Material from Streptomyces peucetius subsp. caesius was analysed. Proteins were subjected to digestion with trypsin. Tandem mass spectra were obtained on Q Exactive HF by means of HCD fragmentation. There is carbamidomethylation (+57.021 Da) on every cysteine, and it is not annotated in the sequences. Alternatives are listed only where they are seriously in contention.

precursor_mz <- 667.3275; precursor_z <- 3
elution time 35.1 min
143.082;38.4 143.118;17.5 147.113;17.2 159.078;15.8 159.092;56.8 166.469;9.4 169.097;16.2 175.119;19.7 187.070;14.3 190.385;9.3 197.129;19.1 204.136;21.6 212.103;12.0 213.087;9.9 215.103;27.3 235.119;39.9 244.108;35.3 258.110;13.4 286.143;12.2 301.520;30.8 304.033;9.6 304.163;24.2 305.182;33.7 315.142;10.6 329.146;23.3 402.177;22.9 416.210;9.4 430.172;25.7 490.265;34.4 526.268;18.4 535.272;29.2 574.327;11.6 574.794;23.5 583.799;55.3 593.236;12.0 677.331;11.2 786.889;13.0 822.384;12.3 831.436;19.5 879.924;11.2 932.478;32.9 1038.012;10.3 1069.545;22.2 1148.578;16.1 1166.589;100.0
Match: AAVDAGWYPHTNQVGQTGK, probability 0.99
Molecular formula: C88H130N26O28
Precursor error: +2.9 ppm
Bond coverage: 12 of 18
Source protein: Electron transfer flavoprotein subunit alpha/FixB family protein (OGH68_04225, A0ABY6I1B5)
Residues: 235-253
Species: Streptomyces peucetius
Measured neutral mass: 1998.961 Da
Order not shown by the fragments: G6-Y8, N12-V14, G15-Q16
Peak annotations:
* 147.113 = y1
* 204.136 = y2
* 305.182 = y3
* 490.265 = y5
* 831.436 = y8
* 932.478 = y9
* 1069.545 = y10
* 535.272 = y10^2
* 1166.589 = y11
* 583.799 = y11^2
* 786.889 = y14^2
* 822.384 = y15^2
* 879.924 = y16^2
* 143.082 = b2
* 416.210 = y4-NH3
* 526.268 = y10-H2O^2
* 1148.578 = y11-H2O
* 574.794 = y11-H2O^2
* 159.078 = TG internal
* 187.070 = DA internal
* 215.103 = VD internal
* 235.119 = PH internal
* 244.108 = GW internal
* 286.143 = AVD internal
* 430.172 = DAGW internal
* 159.092 = imm W